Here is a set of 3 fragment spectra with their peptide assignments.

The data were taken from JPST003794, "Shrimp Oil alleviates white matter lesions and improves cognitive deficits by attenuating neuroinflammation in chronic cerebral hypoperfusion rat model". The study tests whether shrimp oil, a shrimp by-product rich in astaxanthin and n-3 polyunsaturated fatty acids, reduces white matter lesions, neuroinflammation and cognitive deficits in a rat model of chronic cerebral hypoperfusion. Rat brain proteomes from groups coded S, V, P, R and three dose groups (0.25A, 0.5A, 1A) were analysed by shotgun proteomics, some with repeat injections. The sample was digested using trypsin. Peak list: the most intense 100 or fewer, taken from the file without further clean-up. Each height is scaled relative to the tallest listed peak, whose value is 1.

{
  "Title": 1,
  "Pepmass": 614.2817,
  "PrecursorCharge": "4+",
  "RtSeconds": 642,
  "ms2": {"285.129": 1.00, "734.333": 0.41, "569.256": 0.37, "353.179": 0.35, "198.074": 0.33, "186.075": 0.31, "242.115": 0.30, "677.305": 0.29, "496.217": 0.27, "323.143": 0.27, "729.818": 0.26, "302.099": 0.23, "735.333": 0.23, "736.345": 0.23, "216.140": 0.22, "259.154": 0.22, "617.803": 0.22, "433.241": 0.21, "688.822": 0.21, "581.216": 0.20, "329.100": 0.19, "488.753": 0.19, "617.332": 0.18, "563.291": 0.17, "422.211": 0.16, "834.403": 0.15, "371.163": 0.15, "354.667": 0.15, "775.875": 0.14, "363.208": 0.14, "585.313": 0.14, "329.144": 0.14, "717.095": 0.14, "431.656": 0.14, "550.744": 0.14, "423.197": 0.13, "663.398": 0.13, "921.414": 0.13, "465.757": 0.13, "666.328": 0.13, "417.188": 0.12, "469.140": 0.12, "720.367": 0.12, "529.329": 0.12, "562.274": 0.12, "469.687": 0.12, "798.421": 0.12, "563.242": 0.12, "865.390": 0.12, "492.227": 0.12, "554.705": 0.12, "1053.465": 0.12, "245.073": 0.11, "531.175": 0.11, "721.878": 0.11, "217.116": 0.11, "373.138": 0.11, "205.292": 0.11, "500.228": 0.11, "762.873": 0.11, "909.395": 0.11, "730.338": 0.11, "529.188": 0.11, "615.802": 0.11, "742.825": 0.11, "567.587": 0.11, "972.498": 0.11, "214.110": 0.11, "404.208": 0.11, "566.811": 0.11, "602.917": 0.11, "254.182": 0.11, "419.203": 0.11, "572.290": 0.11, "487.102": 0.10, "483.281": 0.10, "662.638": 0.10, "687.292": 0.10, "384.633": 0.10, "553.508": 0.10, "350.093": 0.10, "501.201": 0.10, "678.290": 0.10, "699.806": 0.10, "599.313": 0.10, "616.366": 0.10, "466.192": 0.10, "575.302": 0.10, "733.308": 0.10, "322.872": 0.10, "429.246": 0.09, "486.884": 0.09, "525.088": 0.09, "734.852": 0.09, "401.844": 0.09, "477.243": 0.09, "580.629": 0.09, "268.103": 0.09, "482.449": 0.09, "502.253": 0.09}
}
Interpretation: HQGVM[+15.9949]VGMGQKDC[+71.0371]YVGDEAQSK (confidence 90%)
Assigned peaks: 433.24 = y4, 217.12 = y4^2, 562.27 = y5, 677.31 = y6, 734.33 = y7, 417.19 = y8^2, 865.39 = y15^2, 678.29 = y18^3, 730.34 = y20^3, 323.14 = b3, 422.21 = b4, 569.26 = b5, 285.13 = b5^2, 729.82 = b13^2, 486.88 = b13^3, 216.14 = y2-18, 404.21 = b4-18, 354.67 = b7-17^2, 302.10 = int. GDE, 329.14 = int. EAQ, 373.14 = int. GDEA, 735.33 = y7+i

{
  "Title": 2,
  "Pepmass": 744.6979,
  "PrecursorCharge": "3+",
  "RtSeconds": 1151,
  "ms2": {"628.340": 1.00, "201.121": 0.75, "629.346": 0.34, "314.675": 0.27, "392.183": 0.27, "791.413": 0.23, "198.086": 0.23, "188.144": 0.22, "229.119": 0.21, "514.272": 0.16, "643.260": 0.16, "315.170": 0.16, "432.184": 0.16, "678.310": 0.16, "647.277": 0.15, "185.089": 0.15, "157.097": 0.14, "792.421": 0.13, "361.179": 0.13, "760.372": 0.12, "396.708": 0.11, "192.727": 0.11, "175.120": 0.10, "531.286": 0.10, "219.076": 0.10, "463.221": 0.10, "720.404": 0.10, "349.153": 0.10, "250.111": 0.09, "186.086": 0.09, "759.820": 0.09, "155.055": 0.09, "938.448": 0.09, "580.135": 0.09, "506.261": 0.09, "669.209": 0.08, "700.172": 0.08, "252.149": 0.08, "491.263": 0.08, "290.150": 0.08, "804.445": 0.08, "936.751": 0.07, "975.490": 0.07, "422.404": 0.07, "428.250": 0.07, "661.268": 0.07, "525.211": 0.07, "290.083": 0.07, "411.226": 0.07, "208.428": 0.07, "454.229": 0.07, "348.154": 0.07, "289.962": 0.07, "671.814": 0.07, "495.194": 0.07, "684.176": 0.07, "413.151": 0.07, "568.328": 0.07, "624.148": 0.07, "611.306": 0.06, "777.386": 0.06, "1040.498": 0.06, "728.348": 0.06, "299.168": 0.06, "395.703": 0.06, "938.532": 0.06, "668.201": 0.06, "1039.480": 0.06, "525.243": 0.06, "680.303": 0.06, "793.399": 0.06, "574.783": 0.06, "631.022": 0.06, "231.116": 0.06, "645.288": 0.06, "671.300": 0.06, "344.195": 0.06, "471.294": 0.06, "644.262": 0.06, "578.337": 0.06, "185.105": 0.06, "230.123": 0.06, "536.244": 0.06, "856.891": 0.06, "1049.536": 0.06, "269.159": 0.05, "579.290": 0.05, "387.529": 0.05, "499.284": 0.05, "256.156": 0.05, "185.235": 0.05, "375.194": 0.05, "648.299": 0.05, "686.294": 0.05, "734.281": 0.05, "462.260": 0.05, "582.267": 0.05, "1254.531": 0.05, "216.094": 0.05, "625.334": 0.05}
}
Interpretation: DLYANTVLSGGTTM[+15.9949]YPGIADR selected as M+1 (confidence 90%)
Formula: C96H151N25O34S | Theoretical neutral mass: 2230.0576 Da
Assigned peaks: 175.12 = y1, 290.15 = y2, 361.18 = y3, 531.29 = y5, 628.34 = y6, 314.68 = y6^2, 791.41 = y7, 938.45 = y8, 1039.48 = y9, 671.30 = y13^2, 229.12 = b2, 392.18 = b3, 463.22 = b4, 678.31 = b6, 777.39 = b7, 514.27 = y5-17, 611.31 = y6-17, 975.49 = y9-64, 1049.54 = y20-18^2, 661.27 = b6-17, 760.37 = b7-17, 201.12 = a2, 186.09 = int. AN, 198.09 = int. NT-18, 216.09 = int. NT, 315.17 = int. NTV, 349.15 = int. YAN, 428.25 = int. NTVL, 454.23 = int. PGIAD, 230.12 = b2+i, 629.35 = y6+i, 792.42 = y7+i, 1040.50 = y9+i

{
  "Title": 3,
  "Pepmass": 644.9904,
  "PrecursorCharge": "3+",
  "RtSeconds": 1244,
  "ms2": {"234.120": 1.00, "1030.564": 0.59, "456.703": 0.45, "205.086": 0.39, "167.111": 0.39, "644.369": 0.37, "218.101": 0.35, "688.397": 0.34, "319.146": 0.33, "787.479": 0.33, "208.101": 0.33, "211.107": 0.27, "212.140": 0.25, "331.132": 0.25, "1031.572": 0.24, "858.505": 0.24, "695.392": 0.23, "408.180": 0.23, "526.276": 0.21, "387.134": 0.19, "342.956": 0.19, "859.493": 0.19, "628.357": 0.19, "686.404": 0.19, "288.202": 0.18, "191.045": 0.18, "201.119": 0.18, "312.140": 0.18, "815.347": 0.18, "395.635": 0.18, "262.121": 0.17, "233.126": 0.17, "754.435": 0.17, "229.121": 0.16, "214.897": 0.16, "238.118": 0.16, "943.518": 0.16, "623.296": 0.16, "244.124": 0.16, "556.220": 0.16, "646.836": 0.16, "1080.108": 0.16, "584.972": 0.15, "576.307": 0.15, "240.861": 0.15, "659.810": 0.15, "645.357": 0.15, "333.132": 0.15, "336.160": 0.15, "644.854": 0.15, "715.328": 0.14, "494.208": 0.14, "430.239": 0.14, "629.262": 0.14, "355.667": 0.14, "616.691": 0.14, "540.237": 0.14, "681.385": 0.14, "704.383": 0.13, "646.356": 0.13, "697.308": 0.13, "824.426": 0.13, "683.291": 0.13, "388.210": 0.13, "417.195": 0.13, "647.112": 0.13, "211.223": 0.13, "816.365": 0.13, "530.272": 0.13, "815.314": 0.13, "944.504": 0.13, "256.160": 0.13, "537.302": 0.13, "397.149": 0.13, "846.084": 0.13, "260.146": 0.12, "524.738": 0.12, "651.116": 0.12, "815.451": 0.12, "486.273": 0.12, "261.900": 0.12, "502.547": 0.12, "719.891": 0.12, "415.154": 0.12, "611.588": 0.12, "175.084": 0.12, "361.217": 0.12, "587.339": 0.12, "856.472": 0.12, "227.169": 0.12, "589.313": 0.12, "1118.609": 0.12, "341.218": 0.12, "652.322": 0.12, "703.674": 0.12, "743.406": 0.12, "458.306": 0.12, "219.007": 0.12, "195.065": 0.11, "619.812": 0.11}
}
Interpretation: RPSANC[+71.0371]DPYAVTEAIVR (confidence 90%)
Assigned peaks: 458.31 = y4, 587.34 = y5, 688.40 = y6, 787.48 = y7, 858.51 = y8, 1118.61 = y10, 526.28 = b5, 815.35 = b7, 408.18 = b7^2, 456.70 = b8^2, 623.30 = b11^2, 683.29 = b6-17